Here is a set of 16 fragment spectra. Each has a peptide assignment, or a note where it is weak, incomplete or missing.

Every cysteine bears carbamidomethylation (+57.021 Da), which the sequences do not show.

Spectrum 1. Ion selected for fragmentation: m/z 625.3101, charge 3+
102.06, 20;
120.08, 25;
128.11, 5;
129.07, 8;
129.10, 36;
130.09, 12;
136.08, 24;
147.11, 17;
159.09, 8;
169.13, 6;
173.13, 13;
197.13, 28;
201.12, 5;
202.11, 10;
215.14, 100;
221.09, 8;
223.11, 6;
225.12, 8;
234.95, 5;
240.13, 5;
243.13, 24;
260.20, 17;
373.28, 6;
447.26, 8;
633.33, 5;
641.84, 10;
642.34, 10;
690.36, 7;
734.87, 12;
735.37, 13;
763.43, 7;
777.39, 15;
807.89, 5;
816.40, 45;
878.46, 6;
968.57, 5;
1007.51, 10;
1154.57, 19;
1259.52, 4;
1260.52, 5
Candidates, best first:
* (ac)-SIYGEKFEDENFILK | very strong
PTMs: acetylation on the N-terminus | Intensity explained: 75% | Bonds covered: 10 of 14 | Protein: Peptidyl-prolyl cis-trans isomerase A (PPIA, P62937)
Identified fragments: 102.06 a1, 120.08 immonium F, 129.10 y1-H2O, 130.09 y1-NH3, 136.08 immonium Y, 147.11 y1, 215.14 a2, 221.09 int YG, 225.12 b2-H2O, 243.13 b2, 260.20 y2, 373.28 y3, 641.84 y10 2+, 642.34 y10 2+ isotope, 734.87 y12 2+, 735.37 y12 2+ isotope, 763.43 y6, 807.89 y13-NH3 2+, 816.40 y13 2+, 878.46 y7, 1007.51 y8, 1154.57 y9

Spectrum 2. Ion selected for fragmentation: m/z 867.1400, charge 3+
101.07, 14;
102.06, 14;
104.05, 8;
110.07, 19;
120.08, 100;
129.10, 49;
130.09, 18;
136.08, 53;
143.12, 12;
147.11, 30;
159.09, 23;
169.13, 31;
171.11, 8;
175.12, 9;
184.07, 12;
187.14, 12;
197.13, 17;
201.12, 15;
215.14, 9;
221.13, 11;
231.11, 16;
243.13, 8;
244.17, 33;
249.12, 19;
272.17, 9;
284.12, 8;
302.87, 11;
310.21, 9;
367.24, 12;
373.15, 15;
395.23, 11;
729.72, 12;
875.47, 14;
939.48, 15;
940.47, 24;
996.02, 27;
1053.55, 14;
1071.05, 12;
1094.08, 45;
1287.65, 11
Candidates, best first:
* QGLLPVLESFKVSFLSALEEYTK isolated at M+1 | strong
PTMs: none | Intensity explained: 68% | Bonds covered: 7 of 22 | Protein: Apolipoprotein A-I (APOA1, P02647)
Identified fragments: 101.07 a1, 102.06 immonium E, 120.08 immonium F, 129.10 y1-H2O, 130.09 y1-NH3, 136.08 immonium Y, 143.12 int GL-CO, 147.11 y1, 169.13 int PV-CO, 171.11 int GL, 197.13 int PV, 201.12 int LS, 215.14 int LE-CO, 243.13 int LE, 310.21 int LPV, 395.23 b4-NH3, 939.48 y16 2+, 940.47 y8, 996.02 y17 2+, 1053.55 y9, 1094.08 y19 2+, 1287.65 y11

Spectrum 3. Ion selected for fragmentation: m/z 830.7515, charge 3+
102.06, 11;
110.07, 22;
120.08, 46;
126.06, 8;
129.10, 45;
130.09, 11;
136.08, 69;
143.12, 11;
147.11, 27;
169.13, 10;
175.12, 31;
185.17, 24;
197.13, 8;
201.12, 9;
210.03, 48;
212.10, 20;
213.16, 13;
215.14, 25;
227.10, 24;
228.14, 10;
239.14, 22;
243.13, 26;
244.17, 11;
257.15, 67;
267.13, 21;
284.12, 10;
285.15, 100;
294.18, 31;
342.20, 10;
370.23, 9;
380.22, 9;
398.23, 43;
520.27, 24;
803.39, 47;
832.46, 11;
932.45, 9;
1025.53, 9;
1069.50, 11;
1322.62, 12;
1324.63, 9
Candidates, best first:
* (ac)-ELLVIELSDNPGVHEPGEPEFK | strong
PTMs: acetylation on the N-terminus | Intensity explained: 73% | Bonds covered: 8 of 21 | Protein: Carboxypeptidase E (CPE, P16870)
Identified fragments: 102.06 immonium E, 110.07 immonium H, 120.08 immonium F, 129.10 y1-H2O, 130.09 y1-NH3, 147.11 y1, 185.17 int LV-CO, 201.12 int LS, 212.10 int NP, 213.16 int LV, 215.14 int IE-CO, 227.10 int EP, 243.13 int IE, 257.15 a2, 267.13 b2-H2O, 284.12 int EPG, 285.15 b2, 294.18 y2, 342.20 int VIE, 370.23 a3, 380.22 b3-H2O, 398.23 b3, 520.27 y4, 803.39 y7, 1069.50 y9, 1322.62 y12

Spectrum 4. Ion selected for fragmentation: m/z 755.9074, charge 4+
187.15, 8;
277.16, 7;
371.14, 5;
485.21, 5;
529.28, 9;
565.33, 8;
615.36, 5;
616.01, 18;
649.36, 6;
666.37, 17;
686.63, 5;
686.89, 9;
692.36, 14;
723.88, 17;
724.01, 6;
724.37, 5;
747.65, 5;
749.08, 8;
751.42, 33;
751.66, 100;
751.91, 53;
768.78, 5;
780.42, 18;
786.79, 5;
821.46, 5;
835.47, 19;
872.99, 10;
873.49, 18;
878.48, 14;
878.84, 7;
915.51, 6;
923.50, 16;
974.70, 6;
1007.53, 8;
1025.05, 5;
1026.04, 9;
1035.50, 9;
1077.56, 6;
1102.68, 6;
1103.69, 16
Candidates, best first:
* EMQKFLGLEVTGKLDSDTLEVMRKPR | strong
PTMs: none | Intensity explained: 63% | Bonds covered: 7 of 25 | Protein: Stromelysin-1 (MMP3, P08254)
Identified fragments: 371.14 b3-H2O, 565.33 y9 2+, 616.01 y16 3+, 666.37 y11 2+, 723.88 y12 2+, 751.42 p-H2O 4+, 751.66 p-NH3 4+, 751.91 p-NH3 4+ isotope, 780.42 y13 2+, 835.47 y22 3+, 872.99 y15 2+, 873.49 y15 2+ isotope, 923.50 y16 2+

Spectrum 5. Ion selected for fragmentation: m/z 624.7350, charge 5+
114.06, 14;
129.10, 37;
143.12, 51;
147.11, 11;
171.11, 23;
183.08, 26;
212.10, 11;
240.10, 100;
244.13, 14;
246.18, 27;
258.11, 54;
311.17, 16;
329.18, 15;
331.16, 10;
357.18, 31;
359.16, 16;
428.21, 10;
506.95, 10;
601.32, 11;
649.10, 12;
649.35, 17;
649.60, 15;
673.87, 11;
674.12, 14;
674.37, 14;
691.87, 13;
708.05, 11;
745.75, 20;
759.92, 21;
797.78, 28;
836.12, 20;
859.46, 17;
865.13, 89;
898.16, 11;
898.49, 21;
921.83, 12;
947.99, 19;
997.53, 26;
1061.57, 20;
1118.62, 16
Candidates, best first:
* (ac)-ASGVAVSDGVIKVFNDMKVRKSSTPEEVK | very strong
PTMs: acetylation on the N-terminus | Intensity explained: 82% | Bonds covered: 15 of 28 | Protein: Cofilin-1 (CFL1, P23528)
Identified fragments: 114.06 b1, 129.10 y1-H2O, 143.12 int VA-CO, 147.11 y1, 171.11 int VA, 183.08 b2-H2O, 240.10 b3-H2O, 244.13 int SGV, 246.18 y2, 258.11 b3, 329.18 a4, 357.18 b4, 359.16 int VSDG, 428.21 b5, 506.95 y13 3+, 601.32 y5, 708.05 y18 3+, 745.75 y19 3+, 759.92 y13 2+, 797.78 y21 3+, 836.12 y22 3+, 865.13 y23 3+, 898.16 y24 3+, 898.49 y24 3+ isotope, 921.83 y25 3+, 947.99 y16 2+, 997.53 y17 2+, 1061.57 y18 2+

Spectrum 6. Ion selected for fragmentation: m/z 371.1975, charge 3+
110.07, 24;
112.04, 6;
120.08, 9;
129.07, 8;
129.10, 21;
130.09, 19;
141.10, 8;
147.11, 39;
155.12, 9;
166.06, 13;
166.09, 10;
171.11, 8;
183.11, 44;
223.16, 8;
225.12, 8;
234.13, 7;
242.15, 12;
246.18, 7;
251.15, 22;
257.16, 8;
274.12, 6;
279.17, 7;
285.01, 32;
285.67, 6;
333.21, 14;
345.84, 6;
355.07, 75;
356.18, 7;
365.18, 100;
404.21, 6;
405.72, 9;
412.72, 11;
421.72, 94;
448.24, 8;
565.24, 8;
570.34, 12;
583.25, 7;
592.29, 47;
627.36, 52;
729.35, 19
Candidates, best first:
* (ac)-NIIHGSDSVK | very strong
PTMs: acetylation on the N-terminus | Intensity explained: 56% | Bonds covered: 7 of 9
Identified fragments: 110.07 immonium H, 129.07 a1, 129.10 y1-H2O, 130.09 y1-NH3, 147.11 y1, 223.16 int IH-CO, 242.15 a2, 246.18 y2, 251.15 int IH, 333.21 y3, 356.18 y7-H2O 2+, 365.18 y7 2+, 412.72 y8-H2O 2+, 421.72 y8 2+, 448.24 y4, 592.29 y6, 729.35 y7

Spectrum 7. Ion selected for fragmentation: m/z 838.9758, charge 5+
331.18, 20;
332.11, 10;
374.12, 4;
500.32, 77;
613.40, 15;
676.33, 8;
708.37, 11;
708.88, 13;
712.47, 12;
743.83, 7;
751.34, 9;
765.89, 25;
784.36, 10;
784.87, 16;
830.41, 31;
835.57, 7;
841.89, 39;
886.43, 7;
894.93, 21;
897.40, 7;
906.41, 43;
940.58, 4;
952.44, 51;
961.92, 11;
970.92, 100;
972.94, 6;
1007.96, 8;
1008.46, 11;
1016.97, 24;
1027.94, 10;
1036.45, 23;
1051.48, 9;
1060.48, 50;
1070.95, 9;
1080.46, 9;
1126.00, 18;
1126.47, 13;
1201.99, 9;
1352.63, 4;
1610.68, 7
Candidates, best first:
* KMAPPPKEVEEDSEDEEMSEDEEDDSSGEEVVIPQKK | strong
PTMs: none | Intensity explained: 93% | Bonds covered: 17 of 36 | Protein: Nucleolin (NCL, P19338)
Identified fragments: 331.18 b3, 332.11 int EDS, 374.12 int EED, 500.32 y4, 613.40 y5, 676.33 b12 2+, 708.37 y13 2+, 708.88 y13 2+ isotope, 712.47 y6, 765.89 y14 2+, 784.36 b14 2+, 784.87 b14 2+ isotope, 830.41 y15 2+, 835.57 p-NH3 5+, 841.89 b15 2+, 886.43 y16-NH3 2+, 894.93 y16 2+, 897.40 b16-H2O 2+, 906.41 b16 2+, 940.58 y8, 952.44 y17 2+, 961.92 b17-H2O 2+, 970.92 b17 2+, 1007.96 y18-H2O 2+, 1008.46 y18-NH3 2+, 1016.97 y18 2+, 1027.94 b18-NH3 2+, 1036.45 b18 2+, 1051.48 y19-H2O 2+, 1060.48 y19 2+, 1070.95 b19-H2O 2+, 1126.00 y20 2+, 1201.99 b21 2+

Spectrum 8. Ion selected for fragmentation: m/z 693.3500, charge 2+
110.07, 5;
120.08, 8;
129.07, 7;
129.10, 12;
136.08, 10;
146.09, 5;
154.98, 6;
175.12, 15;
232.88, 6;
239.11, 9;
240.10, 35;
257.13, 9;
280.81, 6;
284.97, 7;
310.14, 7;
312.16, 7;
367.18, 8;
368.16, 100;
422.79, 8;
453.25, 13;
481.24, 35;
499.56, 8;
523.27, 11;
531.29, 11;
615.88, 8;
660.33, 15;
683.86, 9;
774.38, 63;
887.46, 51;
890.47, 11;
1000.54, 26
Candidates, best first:
* QQQLLNEENLR isolated at M+1 | moderate
* QQQ(deam)LLNEENLR | very weak
Identified fragments under the best match: 175.12 y1, 239.11 b2-H2O, 240.10 b2-NH3, 257.13 b2, 367.18 b3-H2O, 368.16 b3-NH3, 481.24 b4-NH3, 531.29 y4, 660.33 y5, 683.86 p-H2O 2+, 774.38 y6, 887.46 y7, 1000.54 y8

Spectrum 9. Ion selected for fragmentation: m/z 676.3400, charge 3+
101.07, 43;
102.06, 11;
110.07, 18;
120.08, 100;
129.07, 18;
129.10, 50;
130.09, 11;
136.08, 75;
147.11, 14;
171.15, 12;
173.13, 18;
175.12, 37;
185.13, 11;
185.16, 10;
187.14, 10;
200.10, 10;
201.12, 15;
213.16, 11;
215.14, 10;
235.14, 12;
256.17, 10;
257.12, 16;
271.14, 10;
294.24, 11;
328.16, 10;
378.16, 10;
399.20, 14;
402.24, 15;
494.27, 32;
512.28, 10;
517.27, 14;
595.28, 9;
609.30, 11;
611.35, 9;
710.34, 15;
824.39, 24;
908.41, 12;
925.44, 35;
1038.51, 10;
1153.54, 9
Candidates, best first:
* GAQAAIVVYDITNTDTFAR isolated at M+1 | strong
PTMs: none | Intensity explained: 73% | Bonds covered: 14 of 18 | Protein: Ras-related protein Rab-5C (RAB5C, P51148)
Identified fragments: 101.07 a2, 120.08 immonium F, 129.07 b2, 136.08 immonium Y, 175.12 y1, 185.13 int AI, 185.16 int IV-CO, 187.14 int IT-CO, 200.10 int AQ, 213.16 int IV, 215.14 int IT, 256.17 int AAI, 257.12 b3, 271.14 int AQA, 328.16 b4, 378.16 int VYD, 399.20 b5, 494.27 y4, 512.28 b6, 609.30 y5, 611.35 b7, 710.34 y6, 824.39 y7, 908.41 y8-NH3, 925.44 y8, 1038.51 y9, 1153.54 y10

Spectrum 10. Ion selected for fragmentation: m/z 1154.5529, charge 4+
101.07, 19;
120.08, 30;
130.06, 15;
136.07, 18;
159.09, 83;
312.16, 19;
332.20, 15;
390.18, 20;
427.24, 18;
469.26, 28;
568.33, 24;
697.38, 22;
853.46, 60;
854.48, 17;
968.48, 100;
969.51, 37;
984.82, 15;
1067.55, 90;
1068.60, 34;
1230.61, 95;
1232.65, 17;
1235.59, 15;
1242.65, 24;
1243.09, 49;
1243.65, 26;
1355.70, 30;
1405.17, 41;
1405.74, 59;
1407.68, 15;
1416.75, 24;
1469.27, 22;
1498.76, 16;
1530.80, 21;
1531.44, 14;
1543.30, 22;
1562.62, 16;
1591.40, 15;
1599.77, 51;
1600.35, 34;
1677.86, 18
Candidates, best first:
* DTLMISRTPEVTCVVVDVSHEDPEVQFNWYVDGVEVHNAK isolated at M+1 | strong
PTMs: only the fixed ones | Intensity explained: 57% | Bonds covered: 11 of 39 | Protein: Immunoglobulin heavy constant gamma 2 (IGHG2, P01859)
Identified fragments: 101.07 immonium Q, 120.08 immonium F, 136.07 immonium Y, 159.09 immonium W, 312.16 b3-H2O, 332.20 y3, 427.24 y8 2+, 469.26 y4, 568.33 y5, 697.38 y6, 853.46 y8, 968.48 y9, 1067.55 y10, 1230.61 y11, 1243.65 b11, 1405.17 b25 2+, 1599.77 b28 2+

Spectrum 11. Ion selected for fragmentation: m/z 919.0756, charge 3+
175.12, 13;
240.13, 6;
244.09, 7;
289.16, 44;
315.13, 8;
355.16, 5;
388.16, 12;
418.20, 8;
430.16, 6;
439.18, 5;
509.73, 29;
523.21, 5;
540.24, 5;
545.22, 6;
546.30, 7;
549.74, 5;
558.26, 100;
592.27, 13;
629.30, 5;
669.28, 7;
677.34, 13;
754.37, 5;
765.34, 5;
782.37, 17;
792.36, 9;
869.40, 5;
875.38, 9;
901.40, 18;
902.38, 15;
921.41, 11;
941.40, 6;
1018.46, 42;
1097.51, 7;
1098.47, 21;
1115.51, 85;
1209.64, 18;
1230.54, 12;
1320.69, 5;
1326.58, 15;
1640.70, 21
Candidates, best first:
* (pyro)-QKDGQELSNDLDAQDPPEDMKQDR | very strong
PTMs: cyclisation to pyroglutamate on the N-terminus | Intensity explained: 76% | Bonds covered: 17 of 23 | Protein: Shiftless antiviral inhibitor of ribosomal frameshifting protein (SHFL, Q9NUL5)
Identified fragments: 175.12 y1, 240.13 b2, 244.09 int QD, 315.13 int GQE, 355.16 b3, 418.20 y3, 430.16 int DGQE, 439.18 int DPPE, 509.73 y8 2+, 523.21 b5-NH3, 540.24 b5, 546.30 y4, 549.74 b10 2+, 558.26 y9 2+, 669.28 b6, 677.34 y5, 754.37 a7, 765.34 b7-NH3, 782.37 b7, 792.36 y6, 869.40 b8, 921.41 y7, 1018.46 y8, 1097.51 y9-H2O, 1098.47 b10, 1115.51 y9, 1230.54 y10, 1326.58 b12, 1640.70 b15

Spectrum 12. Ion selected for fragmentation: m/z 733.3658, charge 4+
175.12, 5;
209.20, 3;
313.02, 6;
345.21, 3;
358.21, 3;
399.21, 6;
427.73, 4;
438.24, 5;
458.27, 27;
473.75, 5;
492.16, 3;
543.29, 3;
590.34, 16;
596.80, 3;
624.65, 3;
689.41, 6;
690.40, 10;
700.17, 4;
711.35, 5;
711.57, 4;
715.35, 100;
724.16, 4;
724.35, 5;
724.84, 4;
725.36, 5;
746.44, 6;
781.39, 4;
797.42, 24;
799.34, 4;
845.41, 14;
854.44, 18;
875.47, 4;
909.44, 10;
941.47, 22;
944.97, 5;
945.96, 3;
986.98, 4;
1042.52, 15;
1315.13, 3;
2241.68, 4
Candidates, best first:
* PRPAPAVGEAEDKENQQATSGPNQPSVR | very strong
PTMs: none | Intensity explained: 81% | Bonds covered: 15 of 27 | Protein: Y-box-binding protein 3 (YBX3, P16989)
Identified fragments: 175.12 y1, 345.21 b7 2+, 399.21 y7 2+, 427.73 y8 2+, 438.24 b9 2+, 458.27 y4, 473.75 b10 2+, 590.34 b6, 689.41 b7, 715.35 b14-H2O 2+, 724.35 b14 2+, 746.44 b8, 781.39 b15 2+, 797.42 y7, 845.41 b16 2+, 854.44 y8, 875.47 b9, 909.44 b17 2+, 941.47 y9, 944.97 b18 2+, 986.98 b19-NH3 2+, 1042.52 y10

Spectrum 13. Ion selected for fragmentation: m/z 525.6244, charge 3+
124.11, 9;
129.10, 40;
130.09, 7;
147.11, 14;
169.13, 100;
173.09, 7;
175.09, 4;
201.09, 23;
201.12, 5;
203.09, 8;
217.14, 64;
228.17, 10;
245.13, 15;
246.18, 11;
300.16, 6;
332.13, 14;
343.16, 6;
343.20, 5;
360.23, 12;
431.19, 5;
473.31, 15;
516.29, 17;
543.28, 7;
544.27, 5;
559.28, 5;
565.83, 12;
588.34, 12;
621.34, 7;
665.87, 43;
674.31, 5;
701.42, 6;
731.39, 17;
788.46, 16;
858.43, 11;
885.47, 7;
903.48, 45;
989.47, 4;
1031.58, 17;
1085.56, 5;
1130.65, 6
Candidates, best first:
* LMAEVKDSLDINVK | very strong
PTMs: none | Intensity explained: 75% | Bonds covered: 12 of 13 | Protein: Endophilin-A3 (SH3GL3, Q99963)
Identified fragments: 129.10 y1-H2O, 130.09 y1-NH3, 147.11 y1, 173.09 int AE-CO, 175.09 int MA-CO, 201.09 int AE, 201.12 int SL, 203.09 int MA, 217.14 a2, 228.17 y2-H2O, 245.13 b2, 246.18 y2, 300.16 int AEV, 332.13 int MAE, 343.16 int DIN, 343.20 y3-NH3, 360.23 y3, 473.31 y4, 516.29 y9 2+, 565.83 y10 2+, 588.34 y5, 621.34 y11-H2O 2+, 665.87 y12 2+, 701.42 y6, 731.39 y13 2+, 788.46 y7, 885.47 y8-H2O, 903.48 y8, 1031.58 y9, 1130.65 y10

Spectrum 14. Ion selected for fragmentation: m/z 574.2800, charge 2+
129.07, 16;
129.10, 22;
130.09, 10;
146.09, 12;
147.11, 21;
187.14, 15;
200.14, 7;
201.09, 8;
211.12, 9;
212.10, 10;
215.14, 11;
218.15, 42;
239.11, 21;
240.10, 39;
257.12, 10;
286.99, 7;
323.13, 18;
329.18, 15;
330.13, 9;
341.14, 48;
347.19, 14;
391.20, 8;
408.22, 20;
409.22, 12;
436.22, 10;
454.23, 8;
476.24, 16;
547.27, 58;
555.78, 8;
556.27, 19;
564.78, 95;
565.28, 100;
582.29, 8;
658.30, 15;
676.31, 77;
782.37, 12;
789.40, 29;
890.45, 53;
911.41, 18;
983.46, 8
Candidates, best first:
* QQTLEAEEAK isolated at M+1 | strong
PTMs: none | Intensity explained: 83% | Bonds covered: 8 of 9 | Protein: Drebrin (DBN1, Q16643)
Identified fragments: 129.10 y1-H2O, 130.09 y1-NH3, 147.11 y1, 187.14 int TL-CO, 200.14 y2-H2O, 201.09 int EA, 215.14 int TL, 218.15 y2, 239.11 b2-H2O, 240.10 b2-NH3, 257.12 b2, 329.18 y3-H2O, 330.13 int EAE, 341.14 b3-NH3, 347.19 y3, 454.23 b4-NH3, 476.24 y4, 547.27 y5, 564.78 p-H2O 2+, 565.28 p-H2O 2+ isotope, 582.29 b5-H2O, 658.30 y6-H2O, 676.31 y6, 782.37 b7-H2O, 789.40 y7, 890.45 y8, 911.41 b8-H2O

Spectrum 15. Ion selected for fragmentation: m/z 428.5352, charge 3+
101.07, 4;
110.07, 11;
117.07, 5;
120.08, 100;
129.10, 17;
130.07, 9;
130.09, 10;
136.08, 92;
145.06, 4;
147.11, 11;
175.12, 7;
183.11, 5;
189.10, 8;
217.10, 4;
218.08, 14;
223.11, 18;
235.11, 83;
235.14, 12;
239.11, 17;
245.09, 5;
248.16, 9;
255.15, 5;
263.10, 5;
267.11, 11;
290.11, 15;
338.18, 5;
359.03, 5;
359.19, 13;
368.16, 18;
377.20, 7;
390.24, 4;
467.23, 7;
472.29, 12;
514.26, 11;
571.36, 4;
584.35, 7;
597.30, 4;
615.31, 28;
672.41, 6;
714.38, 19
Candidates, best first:
* N(deam)FGSYVTHETK | very strong
PTMs: deamidation on N1 | Intensity explained: 78% | Bonds covered: 7 of 10
Identified fragments: 110.07 immonium H, 117.07 int GS-CO, 120.08 immonium F, 129.10 y1-H2O, 130.09 y1-NH3, 136.08 immonium Y, 145.06 int GS, 147.11 y1, 235.11 a2, 239.11 int TH, 245.09 b2-H2O, 248.16 y2, 263.10 b2, 267.11 int HE, 338.18 int VTH, 359.19 y3-H2O, 368.16 int THE, 377.20 y3, 467.23 int VTHE, 514.26 y4, 597.30 y5-H2O, 615.31 y5, 714.38 y6

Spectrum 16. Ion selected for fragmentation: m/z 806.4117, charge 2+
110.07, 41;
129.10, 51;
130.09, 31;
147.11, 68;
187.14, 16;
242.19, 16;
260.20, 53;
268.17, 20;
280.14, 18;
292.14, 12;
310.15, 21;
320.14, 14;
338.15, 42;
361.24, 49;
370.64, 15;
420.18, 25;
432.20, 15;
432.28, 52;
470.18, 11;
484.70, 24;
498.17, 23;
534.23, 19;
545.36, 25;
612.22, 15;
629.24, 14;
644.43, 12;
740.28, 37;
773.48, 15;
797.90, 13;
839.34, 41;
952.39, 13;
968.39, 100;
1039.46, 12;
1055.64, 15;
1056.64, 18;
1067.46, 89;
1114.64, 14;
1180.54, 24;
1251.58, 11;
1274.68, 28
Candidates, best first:
* (ac)-GTHCNQVEVIATLK | very strong
PTMs: acetylation on the N-terminus | Intensity explained: 86% | Bonds covered: 11 of 13 | Protein: Platelet basic protein (PPBP, P02775)
Identified fragments: 110.07 immonium H, 129.10 y1-H2O, 130.09 y1-NH3, 147.11 y1, 242.19 y2-H2O, 260.20 y2, 310.15 a3, 320.14 b3-H2O, 338.15 b3, 361.24 y3, 420.18 b7 2+, 432.28 y4, 470.18 a4, 484.70 b8 2+, 498.17 b4, 534.23 b9 2+, 545.36 y5, 612.22 b5, 644.43 y6, 740.28 b6, 773.48 y7, 797.90 p-NH3 2+, 839.34 b7, 968.39 b8, 1039.46 a9, 1067.46 b9, 1114.64 y10, 1180.54 b10, 1251.58 b11, 1274.68 y11

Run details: Species sampled: Homo sapiens. Protein digestion was performed with trypsin. Fragmentation: HCD.